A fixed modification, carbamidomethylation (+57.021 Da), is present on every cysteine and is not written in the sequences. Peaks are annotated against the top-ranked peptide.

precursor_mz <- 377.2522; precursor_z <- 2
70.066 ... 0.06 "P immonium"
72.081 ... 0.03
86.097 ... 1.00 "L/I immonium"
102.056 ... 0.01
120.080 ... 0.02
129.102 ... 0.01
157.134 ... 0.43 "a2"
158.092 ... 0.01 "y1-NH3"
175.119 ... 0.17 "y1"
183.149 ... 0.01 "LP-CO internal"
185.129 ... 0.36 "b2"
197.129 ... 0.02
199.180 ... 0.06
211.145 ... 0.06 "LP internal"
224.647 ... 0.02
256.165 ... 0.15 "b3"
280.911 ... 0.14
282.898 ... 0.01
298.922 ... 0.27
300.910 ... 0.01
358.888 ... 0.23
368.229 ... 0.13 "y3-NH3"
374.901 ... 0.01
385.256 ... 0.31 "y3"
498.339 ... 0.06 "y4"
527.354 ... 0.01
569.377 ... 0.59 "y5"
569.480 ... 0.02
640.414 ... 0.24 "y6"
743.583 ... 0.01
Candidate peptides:
#1 LAALPLR (0.99)
Modified residues: none | Chemical formula: C35H64N10O8 | Calculated mass: 752.4909 Da | Mass error: -1.3 ppm | Bond coverage: 5 of 6 | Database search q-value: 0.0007 | Precursor neutral mass: 752.490 Da

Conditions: Origin (species): Verticillium dahliae JR2. Protein cleavage by trypsin. MS/MS acquired on Q Exactive HF. Where isotope peaks gave a fragment's charge, it was converted to its singly charged m/z.